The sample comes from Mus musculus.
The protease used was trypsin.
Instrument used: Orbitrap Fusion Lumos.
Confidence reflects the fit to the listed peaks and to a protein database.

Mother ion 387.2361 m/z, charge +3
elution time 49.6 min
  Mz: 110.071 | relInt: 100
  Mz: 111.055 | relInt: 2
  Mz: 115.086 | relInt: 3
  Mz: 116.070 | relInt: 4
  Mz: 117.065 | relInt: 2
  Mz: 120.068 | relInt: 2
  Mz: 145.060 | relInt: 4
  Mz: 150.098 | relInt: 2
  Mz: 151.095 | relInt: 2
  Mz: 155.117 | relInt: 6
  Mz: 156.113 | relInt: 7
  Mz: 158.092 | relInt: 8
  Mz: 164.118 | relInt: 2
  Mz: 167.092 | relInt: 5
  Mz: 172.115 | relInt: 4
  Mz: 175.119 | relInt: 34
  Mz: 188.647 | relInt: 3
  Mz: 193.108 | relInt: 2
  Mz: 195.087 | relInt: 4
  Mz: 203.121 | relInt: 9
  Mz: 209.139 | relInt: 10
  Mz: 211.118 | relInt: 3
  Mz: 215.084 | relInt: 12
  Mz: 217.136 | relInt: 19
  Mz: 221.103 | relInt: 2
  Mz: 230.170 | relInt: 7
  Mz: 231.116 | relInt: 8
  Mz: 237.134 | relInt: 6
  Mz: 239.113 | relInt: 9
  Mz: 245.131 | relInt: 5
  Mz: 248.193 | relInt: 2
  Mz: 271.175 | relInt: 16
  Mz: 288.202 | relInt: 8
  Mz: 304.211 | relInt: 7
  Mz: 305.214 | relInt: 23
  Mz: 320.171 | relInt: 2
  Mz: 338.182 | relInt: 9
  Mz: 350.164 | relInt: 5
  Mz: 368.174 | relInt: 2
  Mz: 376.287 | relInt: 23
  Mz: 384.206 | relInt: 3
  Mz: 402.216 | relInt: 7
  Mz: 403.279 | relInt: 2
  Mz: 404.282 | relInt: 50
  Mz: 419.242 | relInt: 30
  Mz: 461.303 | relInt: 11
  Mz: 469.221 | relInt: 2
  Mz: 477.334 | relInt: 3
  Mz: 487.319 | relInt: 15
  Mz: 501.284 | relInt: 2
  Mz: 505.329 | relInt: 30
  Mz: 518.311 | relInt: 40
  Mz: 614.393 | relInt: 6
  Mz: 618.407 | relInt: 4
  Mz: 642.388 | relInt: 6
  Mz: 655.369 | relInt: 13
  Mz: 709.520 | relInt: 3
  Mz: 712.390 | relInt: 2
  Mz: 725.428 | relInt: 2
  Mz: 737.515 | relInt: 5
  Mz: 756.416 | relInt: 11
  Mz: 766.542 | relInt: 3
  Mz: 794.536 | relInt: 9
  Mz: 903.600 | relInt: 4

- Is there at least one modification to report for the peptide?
  Yes, namely a TMTpro tag on the N-terminus.

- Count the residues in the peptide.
  7 residues.

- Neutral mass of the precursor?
  1158.686 Da. Working: subtract the proton mass 1.00728 from the m/z, then multiply by 3.

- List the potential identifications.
  [+304.2071]-VTHVMIR
Match probability: 99%

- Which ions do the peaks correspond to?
  y1 = 175.119 | y2 = 288.202 | y3 = 419.242 | y4 = 518.311 | y5 = 655.369 | y6 = 756.416 | b1 = 404.282 | b2 = 505.329 | b3 = 642.388 | y1-NH3 = 158.092 | y2-NH3 = 271.175 | y3-NH3 = 402.216 | y4-NH3 = 501.284 | b2-H2O = 487.319 | a1 = 376.287 | a2 = 477.334 | a3 = 614.393 | internal VM-CO = 203.121 | internal HV-CO = 209.139 | internal TH-CO = 211.118 | internal MI-CO = 217.136 | internal TH-H2O = 221.103 | internal VM = 231.116 | internal HV = 237.134 | internal TH = 239.113 | internal MI = 245.131 | internal THV-H2O = 320.171 | internal THV = 338.182 | internal HVM = 368.174 | internal THVM = 469.221 | imm(H) = 110.071 | cleaved tag = 305.214

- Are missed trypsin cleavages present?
  No missed cleavages.

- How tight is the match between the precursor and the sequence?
  Calculated m/z 387.2362 implies an error of -0.3 ppm.